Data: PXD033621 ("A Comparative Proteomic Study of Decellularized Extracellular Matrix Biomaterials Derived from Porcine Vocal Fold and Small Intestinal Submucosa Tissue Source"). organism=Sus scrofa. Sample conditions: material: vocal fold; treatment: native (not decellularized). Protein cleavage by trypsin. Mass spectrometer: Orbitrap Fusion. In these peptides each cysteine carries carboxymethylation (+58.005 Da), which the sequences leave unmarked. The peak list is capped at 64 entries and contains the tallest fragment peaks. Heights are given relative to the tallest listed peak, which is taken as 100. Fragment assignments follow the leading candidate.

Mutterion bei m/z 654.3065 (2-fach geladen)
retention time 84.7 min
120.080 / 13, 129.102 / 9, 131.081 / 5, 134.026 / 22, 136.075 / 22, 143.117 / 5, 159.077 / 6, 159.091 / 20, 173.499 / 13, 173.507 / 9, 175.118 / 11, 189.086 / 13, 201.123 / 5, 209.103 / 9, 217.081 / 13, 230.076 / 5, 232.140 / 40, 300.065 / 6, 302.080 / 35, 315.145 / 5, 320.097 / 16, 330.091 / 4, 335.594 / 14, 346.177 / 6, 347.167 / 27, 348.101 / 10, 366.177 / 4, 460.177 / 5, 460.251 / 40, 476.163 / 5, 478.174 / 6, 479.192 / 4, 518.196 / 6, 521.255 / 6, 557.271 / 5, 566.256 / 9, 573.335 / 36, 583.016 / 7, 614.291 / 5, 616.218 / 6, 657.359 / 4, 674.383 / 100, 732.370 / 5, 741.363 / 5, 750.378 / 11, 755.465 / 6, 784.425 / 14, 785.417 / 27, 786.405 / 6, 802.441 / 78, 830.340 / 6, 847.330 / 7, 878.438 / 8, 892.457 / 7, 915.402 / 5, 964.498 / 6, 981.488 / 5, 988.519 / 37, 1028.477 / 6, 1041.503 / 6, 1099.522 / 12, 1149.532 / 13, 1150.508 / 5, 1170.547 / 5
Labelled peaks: 175.118: y1; 232.140: y2; 347.167: y3; 460.251: y4; 573.335: y5; 674.383: y6; 802.441: y7; 988.519: y8; 1149.532: y9; 159.077: b2; 657.359: y6-NH3; 784.425: y7-H2O; 785.417: y7-NH3; 302.080: b3-H2O; 616.218: b5-H2O; 131.081: a2; 315.145: int(WQ); 348.101: int(CW); 159.091: imm. W
Possible sequences: {"GTCWQTIIDGR": "high"}
Calculated monoisotopic mass: 1306.5976 Da; Error: +0.7 ppm; Bond coverage: 9 of 10; Precursor neutral mass: 1306.598 Da; Residues the ladder does not order: G1-T2